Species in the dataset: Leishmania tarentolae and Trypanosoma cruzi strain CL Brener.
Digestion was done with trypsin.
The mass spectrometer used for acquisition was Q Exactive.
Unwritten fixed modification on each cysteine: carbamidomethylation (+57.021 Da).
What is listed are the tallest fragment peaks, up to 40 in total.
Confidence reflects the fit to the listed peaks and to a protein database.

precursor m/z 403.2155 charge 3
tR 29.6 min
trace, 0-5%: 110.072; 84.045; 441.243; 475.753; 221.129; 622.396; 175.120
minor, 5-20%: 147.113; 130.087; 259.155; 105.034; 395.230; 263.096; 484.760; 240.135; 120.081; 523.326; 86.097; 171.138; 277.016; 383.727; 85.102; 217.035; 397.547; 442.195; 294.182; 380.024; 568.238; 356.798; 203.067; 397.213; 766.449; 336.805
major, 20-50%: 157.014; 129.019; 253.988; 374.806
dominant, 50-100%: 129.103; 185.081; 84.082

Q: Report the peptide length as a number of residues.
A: Peptide length = 11 residues.

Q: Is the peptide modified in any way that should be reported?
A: Yes, the peptide has cyclisation to pyroglutamate on the N-terminus.

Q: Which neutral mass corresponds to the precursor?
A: 1206.625 Da [(m/z − 1.00728) × 3].

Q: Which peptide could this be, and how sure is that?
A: (pyro)-QKSDGSVKTFK (prob. 99%)

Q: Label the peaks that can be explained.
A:
84.045: a1
84.082: immonium K-NH3
120.081: immonium F
129.103: y1-H2O
130.087: y1-NH3
147.113: y1
240.135: b2
294.182: y2
383.727: y7 2+
395.230: y3
397.213: precursor-H2O 3+
397.547: precursor-H2O 3+ isotope
441.243: y8 2+
442.195: b4
475.753: y9-H2O 2+
484.760: y9 2+
523.326: y4
568.238: b6-H2O
622.396: y5
766.449: y7

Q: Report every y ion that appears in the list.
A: y1, y2, y3, y4, y5, y7, y8 and y9.